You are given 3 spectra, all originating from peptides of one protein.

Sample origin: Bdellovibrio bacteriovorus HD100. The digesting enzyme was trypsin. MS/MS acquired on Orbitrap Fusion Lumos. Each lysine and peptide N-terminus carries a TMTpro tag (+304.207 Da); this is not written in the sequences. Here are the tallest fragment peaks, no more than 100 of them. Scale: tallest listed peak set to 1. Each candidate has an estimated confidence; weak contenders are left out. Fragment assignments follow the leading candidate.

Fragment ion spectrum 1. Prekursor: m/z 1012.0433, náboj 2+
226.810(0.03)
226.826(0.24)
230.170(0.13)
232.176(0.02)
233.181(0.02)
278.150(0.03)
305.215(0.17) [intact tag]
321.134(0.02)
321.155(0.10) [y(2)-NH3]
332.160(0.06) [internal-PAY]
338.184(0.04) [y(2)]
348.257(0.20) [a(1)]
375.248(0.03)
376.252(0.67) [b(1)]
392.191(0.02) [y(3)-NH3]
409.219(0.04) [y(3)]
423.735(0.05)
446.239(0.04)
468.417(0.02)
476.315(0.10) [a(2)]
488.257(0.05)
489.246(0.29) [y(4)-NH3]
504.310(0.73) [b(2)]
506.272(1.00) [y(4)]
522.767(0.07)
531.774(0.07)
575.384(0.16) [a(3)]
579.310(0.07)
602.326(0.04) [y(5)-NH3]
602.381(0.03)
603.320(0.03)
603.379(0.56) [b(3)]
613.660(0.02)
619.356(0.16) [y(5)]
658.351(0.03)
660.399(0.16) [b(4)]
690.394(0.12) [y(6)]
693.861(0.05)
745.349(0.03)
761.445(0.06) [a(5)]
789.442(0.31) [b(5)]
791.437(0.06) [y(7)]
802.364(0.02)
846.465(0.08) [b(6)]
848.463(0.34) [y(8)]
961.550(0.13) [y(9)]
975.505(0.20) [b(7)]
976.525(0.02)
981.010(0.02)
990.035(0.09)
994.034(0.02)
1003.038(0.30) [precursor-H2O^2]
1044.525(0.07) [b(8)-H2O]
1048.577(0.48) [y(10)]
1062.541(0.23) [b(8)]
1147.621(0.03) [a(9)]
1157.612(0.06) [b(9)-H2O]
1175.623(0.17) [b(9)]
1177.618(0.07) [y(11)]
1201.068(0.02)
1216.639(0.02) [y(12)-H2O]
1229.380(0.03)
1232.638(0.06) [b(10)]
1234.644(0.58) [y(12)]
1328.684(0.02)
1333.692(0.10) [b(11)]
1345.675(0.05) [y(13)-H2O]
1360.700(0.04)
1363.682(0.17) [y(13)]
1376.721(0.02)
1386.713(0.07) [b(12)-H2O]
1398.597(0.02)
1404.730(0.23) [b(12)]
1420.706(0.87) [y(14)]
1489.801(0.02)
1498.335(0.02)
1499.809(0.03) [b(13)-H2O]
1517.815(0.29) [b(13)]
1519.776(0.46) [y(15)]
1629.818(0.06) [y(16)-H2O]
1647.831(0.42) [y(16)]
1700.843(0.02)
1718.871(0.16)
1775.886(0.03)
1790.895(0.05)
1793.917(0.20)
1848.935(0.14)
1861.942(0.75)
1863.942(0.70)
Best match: AQVGEGESIGTAIPAYR (prob. 99%)

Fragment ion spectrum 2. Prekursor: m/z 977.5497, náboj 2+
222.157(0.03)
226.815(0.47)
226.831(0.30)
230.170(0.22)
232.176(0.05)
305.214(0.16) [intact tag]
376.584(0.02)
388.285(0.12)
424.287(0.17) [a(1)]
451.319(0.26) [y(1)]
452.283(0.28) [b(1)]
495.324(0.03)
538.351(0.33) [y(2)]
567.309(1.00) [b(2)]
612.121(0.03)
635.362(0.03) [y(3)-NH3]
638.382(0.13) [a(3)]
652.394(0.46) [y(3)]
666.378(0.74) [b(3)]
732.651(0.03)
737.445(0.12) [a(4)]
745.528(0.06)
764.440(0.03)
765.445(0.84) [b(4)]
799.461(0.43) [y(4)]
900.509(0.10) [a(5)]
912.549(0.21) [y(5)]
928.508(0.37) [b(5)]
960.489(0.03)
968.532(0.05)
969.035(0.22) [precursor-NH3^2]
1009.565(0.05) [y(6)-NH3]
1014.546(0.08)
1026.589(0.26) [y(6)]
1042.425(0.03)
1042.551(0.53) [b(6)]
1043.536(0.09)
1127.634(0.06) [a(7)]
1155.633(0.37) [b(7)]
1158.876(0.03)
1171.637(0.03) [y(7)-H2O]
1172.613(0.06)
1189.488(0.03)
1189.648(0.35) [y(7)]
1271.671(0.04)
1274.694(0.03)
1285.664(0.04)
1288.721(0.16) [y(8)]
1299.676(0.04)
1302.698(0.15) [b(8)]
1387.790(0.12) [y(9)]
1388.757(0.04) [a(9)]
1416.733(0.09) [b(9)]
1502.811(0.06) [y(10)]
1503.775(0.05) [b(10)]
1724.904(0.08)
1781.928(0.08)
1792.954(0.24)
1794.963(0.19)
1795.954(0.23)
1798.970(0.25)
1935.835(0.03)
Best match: FDVVYNLFNSK (prob. 99%)

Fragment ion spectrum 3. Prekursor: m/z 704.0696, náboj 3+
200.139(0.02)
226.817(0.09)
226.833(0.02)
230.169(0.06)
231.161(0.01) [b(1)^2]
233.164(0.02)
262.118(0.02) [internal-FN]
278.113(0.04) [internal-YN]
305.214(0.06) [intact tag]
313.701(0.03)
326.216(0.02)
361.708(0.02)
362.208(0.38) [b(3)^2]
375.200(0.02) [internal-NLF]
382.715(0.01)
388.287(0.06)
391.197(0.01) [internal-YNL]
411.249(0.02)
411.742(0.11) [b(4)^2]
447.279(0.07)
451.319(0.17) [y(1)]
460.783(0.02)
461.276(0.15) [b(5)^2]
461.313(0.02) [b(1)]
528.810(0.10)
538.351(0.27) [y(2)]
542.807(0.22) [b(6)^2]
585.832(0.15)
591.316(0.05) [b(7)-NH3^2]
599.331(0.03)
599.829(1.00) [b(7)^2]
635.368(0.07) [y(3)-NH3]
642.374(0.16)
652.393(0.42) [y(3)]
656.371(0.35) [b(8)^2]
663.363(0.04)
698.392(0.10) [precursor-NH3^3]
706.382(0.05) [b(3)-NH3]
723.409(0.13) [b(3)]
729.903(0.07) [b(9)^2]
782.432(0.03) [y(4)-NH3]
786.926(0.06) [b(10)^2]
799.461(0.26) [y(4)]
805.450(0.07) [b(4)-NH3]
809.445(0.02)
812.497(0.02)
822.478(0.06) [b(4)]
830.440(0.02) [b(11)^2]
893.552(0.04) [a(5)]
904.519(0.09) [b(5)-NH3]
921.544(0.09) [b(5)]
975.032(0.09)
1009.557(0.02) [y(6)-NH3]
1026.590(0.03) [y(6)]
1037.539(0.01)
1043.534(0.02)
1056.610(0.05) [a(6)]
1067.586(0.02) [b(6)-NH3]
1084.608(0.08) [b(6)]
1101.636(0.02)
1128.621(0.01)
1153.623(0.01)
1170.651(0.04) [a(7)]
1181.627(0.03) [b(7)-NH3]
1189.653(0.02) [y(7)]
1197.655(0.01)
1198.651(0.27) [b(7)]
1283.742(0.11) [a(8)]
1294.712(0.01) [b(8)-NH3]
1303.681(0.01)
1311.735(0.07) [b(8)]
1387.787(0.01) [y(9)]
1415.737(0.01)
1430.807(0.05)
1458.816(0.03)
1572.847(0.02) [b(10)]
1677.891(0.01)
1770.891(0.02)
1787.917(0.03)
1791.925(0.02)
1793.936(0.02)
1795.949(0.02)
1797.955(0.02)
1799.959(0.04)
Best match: RFDVVYNLFNSK (prob. 99%)

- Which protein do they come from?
  NADH-quinone oxidoreductase subunit C/D (nuoC, Q6MIR5).

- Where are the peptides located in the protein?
  RFDVVYNLFNSK (68-79), FDVVYNLFNSK (69-79), AQVGEGESIGTAIPAYR (88-104).

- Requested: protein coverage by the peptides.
  They cover 29 of 560 residues (5%).